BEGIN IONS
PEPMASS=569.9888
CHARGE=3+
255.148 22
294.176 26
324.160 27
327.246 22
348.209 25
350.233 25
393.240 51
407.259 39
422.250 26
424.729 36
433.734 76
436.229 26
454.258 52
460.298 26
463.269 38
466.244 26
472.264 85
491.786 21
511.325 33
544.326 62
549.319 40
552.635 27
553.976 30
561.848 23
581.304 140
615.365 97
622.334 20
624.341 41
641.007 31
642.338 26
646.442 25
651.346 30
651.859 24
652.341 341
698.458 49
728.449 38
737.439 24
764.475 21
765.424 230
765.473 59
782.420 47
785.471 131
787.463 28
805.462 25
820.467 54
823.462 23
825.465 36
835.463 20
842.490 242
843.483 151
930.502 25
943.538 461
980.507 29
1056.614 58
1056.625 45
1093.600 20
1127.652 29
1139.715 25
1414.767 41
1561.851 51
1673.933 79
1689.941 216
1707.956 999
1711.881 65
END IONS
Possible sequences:
1. HSAVK(cm)ALTGGIAHLFK | favoured, 70%
2. something else | outside chance, 30%
Identified fragments:
294.176	y2
393.240	y7++
407.259	y3
424.729	b8-H2O++
433.734	b8++
463.269	y9-H2O++
472.264	y9++
544.326	y4
581.304	b5
615.365	y5
642.338	b13-H2O++
651.346	b13++
652.341	b6
728.449	y6
765.424	b7
785.471	y7
825.465	y8-NH3
842.490	y8
943.538	y9
980.507	b10
1056.625	y10
1093.600	b11
1127.652	y11
1414.767	b14
1561.851	b15
1707.956	precursor

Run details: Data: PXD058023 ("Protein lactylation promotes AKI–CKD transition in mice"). Sample source (organism): Mus musculus. Protease: trypsin. The instrument was timsTOF Pro. Note that fragments of known charge are reported as if singly charged.